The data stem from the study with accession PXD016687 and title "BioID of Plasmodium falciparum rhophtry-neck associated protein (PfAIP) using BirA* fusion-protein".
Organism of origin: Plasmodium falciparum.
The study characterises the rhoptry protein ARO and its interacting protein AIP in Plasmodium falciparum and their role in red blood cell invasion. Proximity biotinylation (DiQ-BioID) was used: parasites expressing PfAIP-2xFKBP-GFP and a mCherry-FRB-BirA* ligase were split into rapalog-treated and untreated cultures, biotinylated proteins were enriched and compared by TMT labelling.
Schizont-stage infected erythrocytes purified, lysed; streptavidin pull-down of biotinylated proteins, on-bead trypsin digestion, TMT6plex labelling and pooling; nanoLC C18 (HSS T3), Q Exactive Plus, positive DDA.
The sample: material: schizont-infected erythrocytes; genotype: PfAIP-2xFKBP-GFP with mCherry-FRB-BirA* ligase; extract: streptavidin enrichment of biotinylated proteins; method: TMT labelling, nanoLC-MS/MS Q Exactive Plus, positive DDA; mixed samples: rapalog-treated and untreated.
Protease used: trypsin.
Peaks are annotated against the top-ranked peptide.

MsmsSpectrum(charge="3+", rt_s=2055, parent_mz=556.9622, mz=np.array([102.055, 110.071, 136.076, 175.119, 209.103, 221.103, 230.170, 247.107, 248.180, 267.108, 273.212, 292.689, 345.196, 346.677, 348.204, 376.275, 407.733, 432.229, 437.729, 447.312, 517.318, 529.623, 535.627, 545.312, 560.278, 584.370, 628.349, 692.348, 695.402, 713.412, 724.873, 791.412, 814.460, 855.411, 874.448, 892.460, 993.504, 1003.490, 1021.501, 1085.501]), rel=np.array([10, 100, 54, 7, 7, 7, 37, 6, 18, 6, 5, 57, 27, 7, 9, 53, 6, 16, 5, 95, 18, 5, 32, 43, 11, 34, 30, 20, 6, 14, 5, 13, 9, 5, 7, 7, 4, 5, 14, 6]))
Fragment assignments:
  376.28 y1+ +K[TMT6plex]
  447.31 y2+ +A
  584.37 y3+ +H
  292.69 y3++
  713.41 y4+ +E
  814.46 y5+ +T
  407.73 y5++
  345.20 b1+ +[TMT6plex]-D
  432.23 b2+ +S
  545.31 b3+ +I
  692.35 b4+ +M[Oxidation]
  855.41 b5+ +Y
  1085.50 b7+ +TE
  695.40 y4-H2O+
  348.20 y4-H2O++
  628.35 b4-CH4SO+
  791.41 b5-CH4SO+
  892.46 b6-CH4SO+
  1021.50 b7-CH4SO+
  517.32 a3+
  535.63 precursor-CH4SO+++
  209.10 internal HA
  267.11 internal EH
  102.06 imm. E
  110.07 imm. H
  136.08 imm. Y
  230.17 whole tag
Call: [TMT6plex]-DSIM[Oxidation]YTEHAK[TMT6plex]
Conf.: 99%
Modified residues: a TMT 6/10/11-plex tag on the N-terminus, oxidation on M4 and a TMT 6/10/11-plex tag on K10
Monoisotopic mass: 1667.8595 Da
Mass error: +3.2 ppm
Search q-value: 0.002
Precursor neutral mass: 1667.865 Da